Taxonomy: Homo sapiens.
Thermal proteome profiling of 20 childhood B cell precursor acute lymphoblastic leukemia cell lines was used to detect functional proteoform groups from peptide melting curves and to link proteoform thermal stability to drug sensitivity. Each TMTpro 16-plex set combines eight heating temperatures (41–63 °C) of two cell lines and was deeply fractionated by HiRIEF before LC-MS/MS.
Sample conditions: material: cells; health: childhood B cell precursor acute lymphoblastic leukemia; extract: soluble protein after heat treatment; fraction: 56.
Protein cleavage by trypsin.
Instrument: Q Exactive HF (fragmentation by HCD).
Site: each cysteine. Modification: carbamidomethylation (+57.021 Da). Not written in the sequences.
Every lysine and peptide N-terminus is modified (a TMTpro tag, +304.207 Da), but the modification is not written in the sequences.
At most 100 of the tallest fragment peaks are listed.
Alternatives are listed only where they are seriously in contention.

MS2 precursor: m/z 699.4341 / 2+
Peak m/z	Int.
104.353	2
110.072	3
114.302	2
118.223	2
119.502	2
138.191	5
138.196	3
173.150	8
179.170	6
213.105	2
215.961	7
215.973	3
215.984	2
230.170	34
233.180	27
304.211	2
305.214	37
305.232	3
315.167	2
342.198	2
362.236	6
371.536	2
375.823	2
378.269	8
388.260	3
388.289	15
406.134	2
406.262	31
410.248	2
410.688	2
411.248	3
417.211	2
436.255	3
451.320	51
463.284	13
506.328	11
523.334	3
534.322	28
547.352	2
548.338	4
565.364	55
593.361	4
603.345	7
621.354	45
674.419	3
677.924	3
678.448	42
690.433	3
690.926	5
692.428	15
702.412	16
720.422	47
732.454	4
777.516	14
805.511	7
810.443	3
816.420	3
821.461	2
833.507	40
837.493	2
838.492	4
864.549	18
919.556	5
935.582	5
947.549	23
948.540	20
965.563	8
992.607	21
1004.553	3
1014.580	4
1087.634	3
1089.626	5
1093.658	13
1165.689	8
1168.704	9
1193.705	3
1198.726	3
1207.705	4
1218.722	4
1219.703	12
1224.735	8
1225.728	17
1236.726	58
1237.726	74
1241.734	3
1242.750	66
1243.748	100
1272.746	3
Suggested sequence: TGASVLNK
Match confidence: 0.99
Mods: only the fixed ones
Formula: C49[13C]14H110N12[15N]4O18
Precursor error: +0.1 ppm
Bonds covered: 7 of 7
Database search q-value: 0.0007
Neutral mass: 1396.854 Da
Order taken from the database: none
Assignments: 305.214 [cleaved tag], 315.167 [internal GASV], 378.269 [a(1)], 406.262 [b(1)], 451.320 [y(1)], 463.284 [b(2)], 506.328 [a(3)], 534.322 [b(3)], 547.352 [y(2)-H2O], 548.338 [y(2)-NH3], 565.364 [y(2)], 593.361 [a(4)], 603.345 [b(4)-H2O], 621.354 [b(4)], 678.448 [y(3)], 690.433 [prec-H2O 2+], 690.926 [prec-NH3 2+], 692.428 [a(5)], 702.412 [b(5)-H2O], 720.422 [b(5)], 777.516 [y(4)], 805.511 [a(6)], 833.507 [b(6)], 864.549 [y(5)], 919.556 [a(7)], 935.582 [y(6)], 947.549 [b(7)], 992.607 [y(7)]